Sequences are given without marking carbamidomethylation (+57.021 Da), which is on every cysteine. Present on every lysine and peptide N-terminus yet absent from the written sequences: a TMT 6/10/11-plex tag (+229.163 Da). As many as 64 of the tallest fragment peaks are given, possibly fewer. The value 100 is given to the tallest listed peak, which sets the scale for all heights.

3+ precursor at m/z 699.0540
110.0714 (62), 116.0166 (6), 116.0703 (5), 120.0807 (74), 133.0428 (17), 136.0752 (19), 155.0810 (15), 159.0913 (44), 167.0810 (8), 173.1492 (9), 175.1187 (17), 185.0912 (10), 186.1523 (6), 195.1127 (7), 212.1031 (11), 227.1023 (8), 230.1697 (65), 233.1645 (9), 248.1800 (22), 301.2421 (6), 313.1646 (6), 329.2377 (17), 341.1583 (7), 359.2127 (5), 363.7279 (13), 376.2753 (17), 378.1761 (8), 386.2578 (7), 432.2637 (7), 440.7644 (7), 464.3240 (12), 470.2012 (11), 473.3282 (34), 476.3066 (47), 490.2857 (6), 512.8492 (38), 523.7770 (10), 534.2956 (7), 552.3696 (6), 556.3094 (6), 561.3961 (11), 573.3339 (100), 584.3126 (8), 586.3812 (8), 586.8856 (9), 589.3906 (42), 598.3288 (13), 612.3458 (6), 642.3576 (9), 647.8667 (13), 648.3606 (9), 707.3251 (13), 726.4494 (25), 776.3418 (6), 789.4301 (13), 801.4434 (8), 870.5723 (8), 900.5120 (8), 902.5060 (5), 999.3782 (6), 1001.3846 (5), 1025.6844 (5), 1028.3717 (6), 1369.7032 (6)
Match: VFIHPGWEVLDPSITR
Reliability: 99%
Also possible: none
Modified residues: only the fixed ones
Molecular formula: C96[13C]4H152N23[15N]O25
Precursor mass error: -3.0 ppm
Backbone bonds with an ion: 9 of 15
Taxon: Bos taurus
Precursor neutral mass: 2094.140 Da
Assigned peaks:
175.1187,y1 +R
573.3339,y5
801.4434,y7 +LD
900.5120,y8 +V
1369.7032,y12
329.2377,b1 +V
476.3066,b2 +F
589.3906,b3 +I
726.4494,b4 +H
363.7279,b4^2
440.7644,b6^2 +PG
598.3288,b8^2 +WE
556.3094,y5-17
301.2421,a1
561.3961,a3
155.0810,int. PG
167.0810,int. PS-18
185.0912,int. PS
341.1583,int. PGW
470.2012,int. PGWE
110.0714,H immonium
120.0807,F immonium
159.0913,W immonium
230.1697,tag ion

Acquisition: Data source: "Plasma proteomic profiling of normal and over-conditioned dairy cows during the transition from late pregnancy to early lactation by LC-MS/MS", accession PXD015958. The sample under study is from Bos taurus. Recorded for this sample: strain: Holstein; material: blood plasma. The protein sample was treated with trypsin for digestion. MS/MS acquired on Q Exactive Plus.